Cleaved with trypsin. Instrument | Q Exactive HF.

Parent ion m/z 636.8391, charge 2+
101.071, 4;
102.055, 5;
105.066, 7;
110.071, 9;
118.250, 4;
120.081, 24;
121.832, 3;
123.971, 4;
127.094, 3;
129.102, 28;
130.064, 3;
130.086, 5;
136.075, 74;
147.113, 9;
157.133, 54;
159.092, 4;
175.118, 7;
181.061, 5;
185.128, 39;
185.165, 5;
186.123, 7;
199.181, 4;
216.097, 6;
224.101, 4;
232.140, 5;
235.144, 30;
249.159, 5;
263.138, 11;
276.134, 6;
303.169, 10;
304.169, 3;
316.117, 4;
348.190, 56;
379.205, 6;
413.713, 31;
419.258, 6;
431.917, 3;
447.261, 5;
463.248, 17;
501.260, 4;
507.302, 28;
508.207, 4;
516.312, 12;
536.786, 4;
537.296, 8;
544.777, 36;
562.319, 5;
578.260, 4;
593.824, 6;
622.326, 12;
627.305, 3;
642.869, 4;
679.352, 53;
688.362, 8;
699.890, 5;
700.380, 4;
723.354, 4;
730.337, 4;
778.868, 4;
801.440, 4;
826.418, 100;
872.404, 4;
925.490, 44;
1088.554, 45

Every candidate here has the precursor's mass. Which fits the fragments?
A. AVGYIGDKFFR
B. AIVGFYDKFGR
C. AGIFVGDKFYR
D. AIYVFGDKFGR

Option D. Match counts for b and y ions: 1 for A, 8 for B, 1 for C and 15 for D.

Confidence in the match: 99%
Marked peaks:
  826.418 y7
  136.075 imm Y
  348.190 b3
  157.133 a2
  679.352 y6
  1088.554 y9
  925.490 y8
  185.128 b2
  544.777 y9²⁺
  413.713 y7²⁺
  235.144 int. YV-CO
  507.302 y4
  120.081 imm F
  463.248 y8²⁺
  622.326 y5
  263.138 int. YV
  175.118 y1
  379.205 y3
  447.261 b4
  232.140 y2